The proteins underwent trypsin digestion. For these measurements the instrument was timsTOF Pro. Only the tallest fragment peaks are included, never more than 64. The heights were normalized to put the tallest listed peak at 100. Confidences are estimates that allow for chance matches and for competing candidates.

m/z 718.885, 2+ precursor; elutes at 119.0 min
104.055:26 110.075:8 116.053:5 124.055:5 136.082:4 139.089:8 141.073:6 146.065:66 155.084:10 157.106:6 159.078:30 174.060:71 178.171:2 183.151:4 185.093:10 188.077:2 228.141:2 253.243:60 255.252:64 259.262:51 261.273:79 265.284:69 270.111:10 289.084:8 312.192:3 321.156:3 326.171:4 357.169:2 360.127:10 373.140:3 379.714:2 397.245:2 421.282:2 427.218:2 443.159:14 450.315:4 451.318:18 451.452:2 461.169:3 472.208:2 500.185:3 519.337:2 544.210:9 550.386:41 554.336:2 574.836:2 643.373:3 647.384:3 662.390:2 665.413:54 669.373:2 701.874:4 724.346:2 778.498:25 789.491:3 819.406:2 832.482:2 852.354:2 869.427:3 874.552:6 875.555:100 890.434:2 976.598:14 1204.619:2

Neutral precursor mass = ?
1435.755 Da, found by subtracting 1.00728 from the m/z and multiplying the difference by 2.

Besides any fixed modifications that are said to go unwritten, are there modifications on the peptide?
Yes, namely acetylation on the N-terminus and a TMTpro tag on K10.

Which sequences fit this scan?
1. (ac)-MDATTPLDVK(tmtpro), 99%

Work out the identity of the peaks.
y5+ = 875.555 | b1+ = 174.060 | a1+ = 146.065 | y3+ = 665.413 | y2+ = 550.386 | imm M = 104.055 | y4+ = 778.498 | y1+ = 451.318 | b4-H2O+ = 443.159 | y6+ = 976.598 | b3+ = 360.127 | b5-H2O+ = 544.210 | b2+ = 289.084 | int PLD = 326.171 | int TPL = 312.192 | b4+ = 461.169 | int TPLD = 427.218

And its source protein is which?
NHL repeat-containing protein 1 (I79_001324, G3GUG5), residues 1 to 10 (not unique: other genes encoding it, 1).

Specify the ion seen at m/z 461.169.
The peak at m/z 461.169 comes from b4+, that is, the first 4 residues (MDAT), charge 1+.

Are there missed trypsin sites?
None were missed.

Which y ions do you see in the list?
y1, y2, y3, y4, y5 and y6.